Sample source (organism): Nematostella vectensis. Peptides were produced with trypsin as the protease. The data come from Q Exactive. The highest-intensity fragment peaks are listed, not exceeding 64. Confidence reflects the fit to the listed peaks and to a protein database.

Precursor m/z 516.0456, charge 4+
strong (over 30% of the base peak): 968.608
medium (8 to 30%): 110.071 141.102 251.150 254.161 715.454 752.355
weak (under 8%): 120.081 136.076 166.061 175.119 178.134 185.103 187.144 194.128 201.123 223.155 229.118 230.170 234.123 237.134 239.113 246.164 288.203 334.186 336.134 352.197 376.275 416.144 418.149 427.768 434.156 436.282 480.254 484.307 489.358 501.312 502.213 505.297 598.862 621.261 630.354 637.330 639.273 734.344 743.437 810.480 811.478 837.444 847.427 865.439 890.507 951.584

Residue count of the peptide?
16 residues long.

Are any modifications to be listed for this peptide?
Yes. To report: a TMT 6/10/11-plex tag on K16.

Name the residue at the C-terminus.
K = lysine.

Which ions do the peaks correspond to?
y1	376.275
y2	489.358
y4	715.454
y5²⁺	436.282
y6	968.608
y8²⁺	598.862
b2	251.150
b3	352.197
b6	637.330
b7	752.355
b8	865.439
y5-NH3²⁺	427.768
y6-NH3	951.584
b3-H2O	334.186
b7-H2O	734.344
b8-H2O	847.427
a2	223.155
a8	837.444
internal DL-CO	201.123
internal DL	229.118
internal HT	239.113
internal PR	254.161
internal PRPE	480.254
immonium H	110.071
whole tag	230.170

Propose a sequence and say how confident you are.
LHTLGDDLLDPRPEIK[+229.1629]
Confidence in the match: firm

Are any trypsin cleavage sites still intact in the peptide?
Missed cleavages: none.

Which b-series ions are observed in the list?
b2, b3, b6, b7 and b8.

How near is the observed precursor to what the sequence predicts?
The m/z calculates to 516.0440, so the error is +3.1 ppm.